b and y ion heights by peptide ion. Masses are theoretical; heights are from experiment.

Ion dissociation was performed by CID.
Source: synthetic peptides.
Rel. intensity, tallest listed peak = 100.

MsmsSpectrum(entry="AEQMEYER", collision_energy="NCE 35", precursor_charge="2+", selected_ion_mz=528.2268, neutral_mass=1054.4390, x=[175.119,201.087,304.162,329.146,428.187,460.186,467.225,492.708,589.229,596.267,727.308,752.292,855.367,881.335], h=[6,22,14,25,100,12,37,7,18,38,70,8,66,8], label=["y1","b2","y2","b3","y6++","b4","y3","y7++","b5","y4","y5","b6","y6","b7"])

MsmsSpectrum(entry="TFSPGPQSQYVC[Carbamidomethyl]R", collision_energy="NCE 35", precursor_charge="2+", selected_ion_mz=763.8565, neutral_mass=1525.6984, x=[335.150,336.155,434.218,519.245,547.756,587.282,597.281,639.798,715.341,725.340,812.372,930.432,1037.483,1093.495,1094.505,1191.557,1192.563,1278.590], h=[4,1,4,7,4,2,59,100,2,2,4,2,5,1,4,10,6,4], label=["y2","b3","y3","y8++","y9++","b6","y4","y11++","b7","y5","y6","b9","y8","b10","y9","y10","b11","y11"])

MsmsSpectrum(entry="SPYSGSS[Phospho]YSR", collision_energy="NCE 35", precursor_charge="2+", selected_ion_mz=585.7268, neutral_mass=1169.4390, x=[175.119,185.092,262.151,348.155,368.637,412.153,425.214,435.187,492.209,493.684,542.211,579.241,592.213,679.245,736.266,746.239,823.298,909.303,986.362,996.335], h=[6,13,9,43,3,3,22,70,28,100,66,7,3,13,75,9,91,4,36,3], label=["y1","b2","y2","b3","y6++","y7++","y3","b4","b5","y8++","y9++","b6","y4","y5","y6","b7","y7","b8","y8","b9"])

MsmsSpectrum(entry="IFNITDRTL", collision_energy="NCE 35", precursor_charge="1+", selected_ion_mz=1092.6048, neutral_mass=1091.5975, x=[375.203,389.251,488.287,504.278,589.334,605.325,704.361,718.409,832.452,860.462,961.510,979.521], h=[12,72,5,4,5,3,2,7,23,51,21,100], label=["b3","y3","b4","y4","b5","y5","b6","y6","y7","b7","b8","y8"])

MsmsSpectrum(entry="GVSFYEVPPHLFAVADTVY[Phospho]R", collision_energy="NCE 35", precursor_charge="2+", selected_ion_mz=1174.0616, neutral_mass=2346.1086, x=[418.149,554.261,617.797,618.265,683.304,686.326,733.292,734.853,782.372,783.379,804.329,832.913,879.425,897.435,903.397,974.434,976.477,978.966,1052.501,1087.006,1096.017,1113.536,1121.503,1226.620,1234.587,1371.646,1373.689,1444.726,1468.698,1543.794,1565.751,1614.832,1664.820,1729.858,1793.862,1929.974], h=[2,1,1,14,5,4,3,3,8,42,7,5,2,1,4,6,1,4,5,2,10,4,10,5,6,15,6,3,23,5,100,3,6,8,1,1], label=["y2","b5","y10++","y4","b6","y11++","y5","y12++","b7","y13++","y6","y14++","b8","y15++","y7","y8","b9","y16++","y17++","b19++","y18++","b10","y9","b11","y10","y11","b12","b13","y12","b14","y13","b15","y14","b16","y15","b18"])

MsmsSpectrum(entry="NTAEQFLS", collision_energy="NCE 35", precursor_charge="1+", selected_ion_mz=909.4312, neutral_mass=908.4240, x=[416.178,494.261,544.236,623.304,691.305,694.341,795.388,804.389], h=[4,7,11,4,57,4,2,100], label=["b4","y4","b5","y5","b6","y6","y7","b7"])

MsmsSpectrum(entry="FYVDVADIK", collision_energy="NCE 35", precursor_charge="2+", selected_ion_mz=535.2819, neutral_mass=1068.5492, x=[260.197,311.139,375.224,410.207,446.261,461.748,525.234,545.329,624.303,660.356,695.340,759.425,810.367,922.488,923.451], h=[7,35,4,10,8,6,2,6,5,29,5,100,9,4,3], label=["y2","b2","y3","b3","y4","y8++","b4","y5","b5","y6","b6","y7","b7","y8","b8"])

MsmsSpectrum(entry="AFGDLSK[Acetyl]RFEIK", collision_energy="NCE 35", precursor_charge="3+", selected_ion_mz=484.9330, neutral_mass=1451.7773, x=[219.113,260.197,475.277,531.819,589.332,597.301,617.843,653.843,691.377,692.409], h=[9,2,3,2,2,2,100,1,5,1], label=["b2","y2","y7++","y8++","y9++","b10++","y10++","b11++","y11++","y5"])

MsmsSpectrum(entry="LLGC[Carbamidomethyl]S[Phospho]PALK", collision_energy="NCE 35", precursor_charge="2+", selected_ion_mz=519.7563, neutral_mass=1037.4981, x=[227.175,260.197,284.197,406.672,428.287,444.228,463.214,595.285,755.316,779.316,812.337,892.400,925.421], h=[23,2,3,6,10,3,15,5,4,1,100,3,4], label=["b2","y2","b3","y7++","y4","b4","y8++","y5","y6","b7","y7","b8","y8"])

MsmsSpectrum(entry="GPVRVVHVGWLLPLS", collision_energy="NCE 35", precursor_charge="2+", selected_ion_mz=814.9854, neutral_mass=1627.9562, x=[316.187,410.251,422.761,429.271,451.272,509.319,542.355,544.312,600.854,608.388,610.364,657.396,688.414,705.922,728.434,737.948,745.447,762.464,785.456,786.475,844.515,884.524,901.537,1021.583,1087.616,1120.651,1200.700,1313.784], h=[19,1,1,8,2,1,2,17,55,14,2,100,10,22,3,2,17,87,7,5,19,5,4,9,16,2,13,52], label=["y3","b4","b8++","y4","b9++","b5","y5","b10++","b11++","b6","y11++","b12++","y12++","b13++","y6","y13++","b7","b14++","y7","y14++","b8","y8","b9","y9","b10","y10","b11","b12"])

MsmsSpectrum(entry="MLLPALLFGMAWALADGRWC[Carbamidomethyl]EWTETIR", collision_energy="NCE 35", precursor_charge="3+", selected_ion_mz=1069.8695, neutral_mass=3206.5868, x=[358.216,526.306,639.390,640.790,747.351,752.474,804.865,805.420,840.383,896.925,899.542,932.444,956.564,1025.484,1057.557,1061.002,1126.522,1155.033,1158.641,1228.567,1285.109,1341.651,1377.170,1410.179], h=[8,4,12,8,12,12,4,12,12,12,17,12,8,25,4,21,25,100,8,96,67,21,17,8], label=["b3","b5","b6","y9++","y11++","b7","y12++","y6","y13++","y14++","b8","y15++","b9","y16++","b19++","y17++","y18++","y19++","b11","y20++","y21++","y22++","y23++","b24++"])

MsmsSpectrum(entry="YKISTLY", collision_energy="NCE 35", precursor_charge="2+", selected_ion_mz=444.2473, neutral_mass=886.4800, x=[182.081,292.166,295.165,353.710,362.716,396.213,405.250,483.245,492.282,593.329,596.329,706.413,724.424], h=[60,26,8,6,2,6,6,4,8,7,24,100,5], label=["y1","b2","y2","b6++","y6++","y3","b3","y4","b4","b5","y5","b6","y6"])

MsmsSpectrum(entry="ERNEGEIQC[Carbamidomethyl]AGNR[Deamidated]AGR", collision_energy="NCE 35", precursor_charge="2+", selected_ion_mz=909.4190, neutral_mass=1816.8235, x=[286.151,303.178,400.194,460.263,478.725,495.730,529.237,574.306,586.258,631.327,679.791,702.364,715.301,766.847,828.385,844.898,862.395,956.443,990.453,1103.537,1116.474,1187.511,1232.580,1244.532,1289.602,1358.575,1418.644,1515.661,1532.687,1643.719], h=[4,26,10,2,1,1,52,1,4,3,2,5,33,2,17,100,10,14,5,17,5,14,7,1,43,2,4,3,8,9], label=["b2","y3","b3","y4","b8++","y9++","b4","y5","b5","y6","b12++","y7","b6","y14++","b7","y15++","y8","b8","y9","y10","b9","b10","y11","b11","y12","b12","y13","b13","y14","b15"])

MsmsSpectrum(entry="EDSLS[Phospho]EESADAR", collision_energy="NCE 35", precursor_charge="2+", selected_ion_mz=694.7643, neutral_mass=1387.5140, x=[245.077,246.156,324.651,332.109,361.183,389.172,432.220,445.193,472.671,519.252,529.214,572.730,612.191,630.243,648.295,741.234,777.337,870.276,944.336,957.308,1028.346,1057.420,1143.373,1144.452,1214.410,1259.479], h=[4,77,2,10,52,2,27,6,2,100,9,19,7,24,62,3,25,12,74,7,11,7,30,21,5,1], label=["b2","y2","y6++","b3","y3","y7++","y4","b4","y8++","y5","y9++","y10++","b5","y11++","y6","b6","y7","b7","y8","b8","b9","y9","b10","y10","b11","y11"])